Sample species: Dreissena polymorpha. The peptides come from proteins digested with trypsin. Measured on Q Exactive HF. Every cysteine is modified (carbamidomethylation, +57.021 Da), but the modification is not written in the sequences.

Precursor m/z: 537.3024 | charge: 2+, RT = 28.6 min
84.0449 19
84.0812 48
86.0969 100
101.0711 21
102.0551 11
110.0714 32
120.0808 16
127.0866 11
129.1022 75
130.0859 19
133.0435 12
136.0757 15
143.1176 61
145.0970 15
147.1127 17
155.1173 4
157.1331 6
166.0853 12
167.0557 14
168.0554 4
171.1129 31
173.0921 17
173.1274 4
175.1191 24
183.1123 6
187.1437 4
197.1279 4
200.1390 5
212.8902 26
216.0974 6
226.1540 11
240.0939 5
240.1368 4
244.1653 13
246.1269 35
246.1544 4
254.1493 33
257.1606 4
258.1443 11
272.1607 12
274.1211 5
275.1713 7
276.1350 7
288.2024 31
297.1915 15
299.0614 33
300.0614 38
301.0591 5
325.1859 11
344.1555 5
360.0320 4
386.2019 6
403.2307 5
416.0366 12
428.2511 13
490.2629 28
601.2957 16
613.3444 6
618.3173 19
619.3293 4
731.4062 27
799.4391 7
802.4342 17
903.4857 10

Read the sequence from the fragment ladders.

The neutral mass is 1072.590 Da for the 2+ precursor at m/z 537.3024.

y series, C-terminal residue first, counted from water plus a proton (19.018):
y1 147.1127: +128.0949 = K
y2 275.1713: +128.0586 = Q
y3 403.2307: +128.0594 = Q
y4 490.2629: +87.0322 = S
y5 618.3173: +128.0544 = Q
y6 731.4062: +113.0889 = L/I
y8 903.4857: +172.0795 = perhaps A + T (order unknown)
Last y ion to whole peptide (MH+): 170.11 = perhaps A + V, or G + L/I (order unknown)

b ladder, starting at 1.007 for a proton, read from the N-terminus:
b2 171.1129: +170.1056 = perhaps A + V, or G + L/I (order unknown)
b3 272.1607: +101.0478 = T
b 799.4391: +527.2784 = an unresolved gap
What remains between the final b ion and the whole peptide (MH+, less water)? 256.15 = perhaps K + Q (order unknown)

b 272.1607 plus y 731.4062 differs from the neutral mass plus two protons by 71.04 = A

Reading, N- to C-terminus: <170.1056>TALQSQQK (unresolved stretches are given as masses). Read L as L or I.

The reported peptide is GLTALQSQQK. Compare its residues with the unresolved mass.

170.1056 Da is GL, whose residues add up to 170.106.
Its calculated mass is 1072.588 Da, and the precursor gives 1072.590.

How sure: high
Assigned peaks:
y1 +K 147.1127
y2 +Q 275.1713
y3 +Q 403.2307
y4 +S 490.2629
y5 +Q 618.3173
y6 +L 731.4062
y8 +TA 903.4857
b2 +GL 171.1129
b3 +T 272.1607
b8 799.4391
y1-H2O 129.1022
y1-NH3 130.0859
y2-H2O 257.1606
y2-NH3 258.1443
y3-NH3 386.2019
y5-NH3 601.2957
b3-H2O 254.1493
b4-H2O 325.1859
a2 143.1176
a3 244.1653
internal-TA-CO 145.0970
internal-TA 173.0921
internal-QS 216.0974
internal-QSQ 344.1555
Imm-Q-NH3 84.0449
Imm-K-NH3 84.0812
Imm-L/I 86.0969
Imm-Q 101.0711